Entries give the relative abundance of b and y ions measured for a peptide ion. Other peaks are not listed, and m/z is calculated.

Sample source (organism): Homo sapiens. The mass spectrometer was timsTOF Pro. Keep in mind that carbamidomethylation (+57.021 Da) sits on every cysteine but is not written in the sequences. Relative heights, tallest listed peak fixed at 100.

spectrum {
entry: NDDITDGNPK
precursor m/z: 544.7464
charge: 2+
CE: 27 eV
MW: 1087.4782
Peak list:
230.077 ... 59 = b2
244.166 ... 45 = y2
345.104 ... 31 = b3
415.230 ... 35 = y4
458.188 ... 51 = b4
530.257 ... 100 = y5
559.236 ... 44 = b5
631.305 ... 24 = y6
731.284 ... 33 = b7
744.389 ... 57 = y7
859.416 ... 26 = y8
974.443 ... 24 = y9
}

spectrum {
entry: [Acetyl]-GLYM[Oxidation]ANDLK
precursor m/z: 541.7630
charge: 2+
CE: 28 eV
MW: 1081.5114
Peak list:
260.197 ... 79 = y2
376.187 ... 100 = b3
594.259 ... 81 = b5
707.339 ... 66 = y6
708.302 ... 51 = b6
823.329 ... 74 = b7
870.403 ... 61 = y7
936.413 ... 37 = b8
}

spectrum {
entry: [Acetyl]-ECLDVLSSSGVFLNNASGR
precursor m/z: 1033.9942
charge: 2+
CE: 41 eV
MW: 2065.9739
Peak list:
878.448 ... 54 = y8
977.516 ... 100 = y9
1034.538 ... 67 = y10
1121.570 ... 51 = y11
1208.602 ... 69 = y12
}

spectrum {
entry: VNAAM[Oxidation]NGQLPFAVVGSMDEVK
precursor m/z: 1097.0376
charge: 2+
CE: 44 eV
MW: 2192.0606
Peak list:
356.193 ... 28 = b4
490.251 ... 42 = y4
503.228 ... 100 = b5
617.271 ... 30 = b6
674.293 ... 23 = b7
765.345 ... 14 = y7
802.351 ... 38 = b8
864.413 ... 37 = y8
915.435 ... 26 = b9
963.482 ... 43 = y9
1034.519 ... 41 = y10
1181.587 ... 25 = y11
1278.640 ... 38 = y12
1329.662 ... 6 = b13
}

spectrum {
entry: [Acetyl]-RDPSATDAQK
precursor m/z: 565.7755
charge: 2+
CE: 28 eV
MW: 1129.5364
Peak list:
569.268 ... 79 = b5
670.315 ... 81 = b6
720.352 ... 34 = y7
817.405 ... 58 = y8
856.380 ... 100 = b8
932.432 ... 41 = y9
}

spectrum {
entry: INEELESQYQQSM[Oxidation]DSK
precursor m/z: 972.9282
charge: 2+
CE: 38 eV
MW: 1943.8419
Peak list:
228.134 ... 95 = b2
234.145 ... 59 = y2
349.172 ... 62 = y3
357.177 ... 70 = b3
486.219 ... 35 = b4
496.207 ... 93 = y4
583.239 ... 24 = y5
599.304 ... 60 = b5
711.298 ... 43 = y6
728.346 ... 59 = b6
815.378 ... 34 = b7
839.356 ... 46 = y7
943.437 ... 100 = b8
1002.420 ... 51 = y8
1106.500 ... 21 = b9
1130.478 ... 38 = y9
1217.510 ... 35 = y10
1234.559 ... 18 = b10
1346.553 ... 38 = y11
1362.617 ... 12 = b11
}

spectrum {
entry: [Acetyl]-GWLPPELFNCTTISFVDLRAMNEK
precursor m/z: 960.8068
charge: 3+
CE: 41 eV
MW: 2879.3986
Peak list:
276.155 ... 6 = y2
390.198 ... 73 = y3
521.239 ... 36 = y4
538.282 ... 6 = y9++
892.937 ... 100 = y15++
982.503 ... 54 = b8
}

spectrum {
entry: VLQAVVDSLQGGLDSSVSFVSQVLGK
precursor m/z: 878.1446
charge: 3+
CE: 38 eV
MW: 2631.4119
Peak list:
317.218 ... 39 = y3
341.218 ... 59 = b3
412.255 ... 24 = b4
416.287 ... 64 = y4
439.261 ... 55 = y8++
511.324 ... 71 = b5
532.311 ... 50 = y10++
610.392 ... 31 = b6
631.377 ... 100 = y6
725.419 ... 45 = b7
730.446 ... 45 = y7
790.420 ... 19 = y16++
854.449 ... 28 = y17++
877.514 ... 31 = y8
925.535 ... 35 = b9
964.546 ... 31 = y9
1012.021 ... 56 = y20++
1053.594 ... 24 = b10
1061.555 ... 47 = y21++
1063.615 ... 4 = y10
1150.647 ... 30 = y11
1237.679 ... 52 = y12
1280.721 ... 45 = b13
1352.706 ... 20 = y13
}

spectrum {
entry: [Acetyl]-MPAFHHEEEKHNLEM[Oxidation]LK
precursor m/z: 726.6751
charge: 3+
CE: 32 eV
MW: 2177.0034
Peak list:
446.692 ... 100 = b7++
511.213 ... 56 = b8++
579.303 ... 65 = y9++
639.782 ... 64 = b10++
643.824 ... 63 = y10++
763.334 ... 47 = b6
892.377 ... 35 = b7
1021.420 ... 72 = b8
1286.641 ... 29 = y10
}

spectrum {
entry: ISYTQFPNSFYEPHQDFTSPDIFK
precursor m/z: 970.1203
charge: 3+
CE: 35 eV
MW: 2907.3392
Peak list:
364.187 ... 35 = b3
465.234 ... 54 = b4
593.293 ... 53 = b5
667.822 ... 91 = y11++
716.349 ... 42 = y12++
740.361 ... 32 = b6
780.870 ... 37 = y13++
837.414 ... 100 = b7
979.452 ... 76 = y16++
1085.000 ... 31 = y18++
1145.508 ... 30 = b19++
1158.534 ... 67 = y19++
1194.034 ... 59 = b20++
1197.579 ... 7 = y10
}

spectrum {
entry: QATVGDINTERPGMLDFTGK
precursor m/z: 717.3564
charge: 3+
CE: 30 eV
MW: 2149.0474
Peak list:
301.151 ... 10 = b3
305.182 ... 11 = y3
400.219 ... 7 = b4
452.250 ... 16 = y4
457.241 ... 7 = b5
483.242 ... 6 = y9++
561.292 ... 2 = y10++
567.277 ... 3 = y5
572.267 ... 8 = b6
593.297 ... 18 = b11++
625.814 ... 6 = y11++
670.334 ... 3 = b13++
676.337 ... 20 = y12++
680.361 ... 10 = y6
685.352 ... 4 = b7
733.359 ... 12 = y13++
735.854 ... 9 = b14++
789.901 ... 7 = y14++
792.396 ... 8 = b15++
799.394 ... 6 = b8
811.402 ... 4 = y7
847.414 ... 12 = y15++
849.909 ... 4 = b16++
868.423 ... 7 = y8
875.925 ... 100 = y16++
925.459 ... 17 = y17++
965.476 ... 2 = y9
973.967 ... 6 = b18++
975.983 ... 22 = y18++
1011.502 ... 21 = y19++
1029.485 ... 2 = b10
1121.577 ... 1 = y10
1185.586 ... 4 = b11
1250.620 ... 5 = y11
1339.660 ... 4 = b13
1465.710 ... 2 = y13
}

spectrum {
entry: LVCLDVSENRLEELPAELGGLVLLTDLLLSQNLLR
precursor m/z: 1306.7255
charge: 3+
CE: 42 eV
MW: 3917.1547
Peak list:
288.203 ... 9 = y2
515.330 ... 78 = y4
643.377 ... 100 = y11++
643.389 ... 38 = y5
730.421 ... 46 = y6
787.402 ... 55 = b7
843.505 ... 50 = y7
1041.033 ... 7 = b18++
1069.544 ... 15 = b19++
1124.667 ... 35 = y21++
1184.700 ... 42 = y10
1285.747 ... 32 = y11
1317.215 ... 72 = b24++
1511.916 ... 19 = y13
}